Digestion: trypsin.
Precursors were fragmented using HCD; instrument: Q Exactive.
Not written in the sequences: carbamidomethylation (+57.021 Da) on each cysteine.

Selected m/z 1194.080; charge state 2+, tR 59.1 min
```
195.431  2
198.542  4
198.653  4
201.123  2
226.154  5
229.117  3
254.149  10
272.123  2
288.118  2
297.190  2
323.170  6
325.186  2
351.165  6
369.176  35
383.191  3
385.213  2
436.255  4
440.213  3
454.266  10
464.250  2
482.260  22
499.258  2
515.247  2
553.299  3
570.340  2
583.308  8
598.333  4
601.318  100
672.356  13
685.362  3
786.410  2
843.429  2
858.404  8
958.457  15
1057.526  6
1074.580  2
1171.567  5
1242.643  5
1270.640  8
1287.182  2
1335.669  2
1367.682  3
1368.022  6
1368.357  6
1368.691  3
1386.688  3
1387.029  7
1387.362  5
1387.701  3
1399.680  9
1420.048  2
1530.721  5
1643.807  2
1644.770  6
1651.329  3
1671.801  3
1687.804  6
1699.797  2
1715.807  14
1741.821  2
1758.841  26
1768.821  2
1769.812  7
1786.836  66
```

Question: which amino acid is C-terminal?
Threonine, written T.

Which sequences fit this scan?
DLRNVSTGDVNVEMNAAPGVDLT
Est. probability: 99%

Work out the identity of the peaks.
201.12: a2, 229.12: b2, 254.15: internal PGV, 272.12: internal GDV, 325.19: internal APGV, 369.18: internal PGVD, 482.26: internal PGVDL, 499.26: b4, 583.31: y6-18, 598.33: b5, 601.32: y6, 672.36: y7, 685.36: b6, 786.41: b7, 843.43: b8, 858.40: b16^2, 958.46: b9, 1057.53: b10, 1171.57: b11, 1242.64: a12, 1270.64: b12, 1399.68: b13, 1530.72: b14, 1644.77: b15, 1687.80: a16, 1715.81: b16, 1758.84: a17, 1768.82: b17-18, 1769.81: b17-17, 1786.84: b17

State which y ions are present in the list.
y6 and y7.